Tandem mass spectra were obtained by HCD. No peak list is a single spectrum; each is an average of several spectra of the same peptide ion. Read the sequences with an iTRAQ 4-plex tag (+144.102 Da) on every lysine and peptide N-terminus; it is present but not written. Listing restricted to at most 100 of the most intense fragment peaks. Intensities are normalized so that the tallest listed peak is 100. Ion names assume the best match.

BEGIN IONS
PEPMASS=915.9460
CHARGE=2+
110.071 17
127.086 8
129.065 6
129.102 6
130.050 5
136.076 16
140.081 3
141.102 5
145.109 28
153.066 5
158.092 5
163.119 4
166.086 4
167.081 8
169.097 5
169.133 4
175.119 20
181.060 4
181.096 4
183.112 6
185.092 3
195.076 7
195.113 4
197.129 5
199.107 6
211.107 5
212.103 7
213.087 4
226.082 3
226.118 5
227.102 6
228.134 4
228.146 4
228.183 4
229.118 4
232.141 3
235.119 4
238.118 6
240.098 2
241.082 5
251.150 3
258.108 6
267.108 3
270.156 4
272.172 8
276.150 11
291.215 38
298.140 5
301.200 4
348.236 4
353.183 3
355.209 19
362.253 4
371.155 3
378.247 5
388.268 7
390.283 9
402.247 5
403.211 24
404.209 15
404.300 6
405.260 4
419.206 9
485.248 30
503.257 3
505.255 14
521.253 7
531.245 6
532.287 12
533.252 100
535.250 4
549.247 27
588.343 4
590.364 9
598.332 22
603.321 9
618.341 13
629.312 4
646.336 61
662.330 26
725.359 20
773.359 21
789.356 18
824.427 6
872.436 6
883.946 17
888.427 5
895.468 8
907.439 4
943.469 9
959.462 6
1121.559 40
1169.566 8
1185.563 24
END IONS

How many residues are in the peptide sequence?
Residue count: 15.

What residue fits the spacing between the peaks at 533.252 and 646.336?
The match is leucine or isoleucine (L/I): gap 113.084, residue mass 113.084.

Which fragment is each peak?
533.252  b3
646.336  b4
1121.559  y11-CH4SO
145.109  cleaved tag
1185.563  y11
725.359  y7-CH4SO
175.119  y1
355.209  y3-CH4SO
789.356  y7
883.946  p-CH4SO++
404.209  b2
505.255  a3
618.341  a4
276.150  b1
419.206  y3
943.469  b7
895.468  y9-CH4SO
272.172  y2
959.462  y9
872.436  b6
824.427  y8-CH4SO
298.140  internal-PEA
888.427  y8
158.092  y1-NH3
907.439  p-NH3++
629.312  b4-NH3
371.155  internal-PTGD

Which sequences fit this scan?
  MQELPEAVPTGDM[+15.9949]PR (confidence 98%)

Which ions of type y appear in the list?
y1, y2, y3, y7, y8, y9 and y11.

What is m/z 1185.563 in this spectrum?
For m/z 1185.563, the assignment is y11: the last 11 residues (PEAVPTGDMPR), charge 1+.

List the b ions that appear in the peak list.
b1, b2, b3, b4, b6 and b7.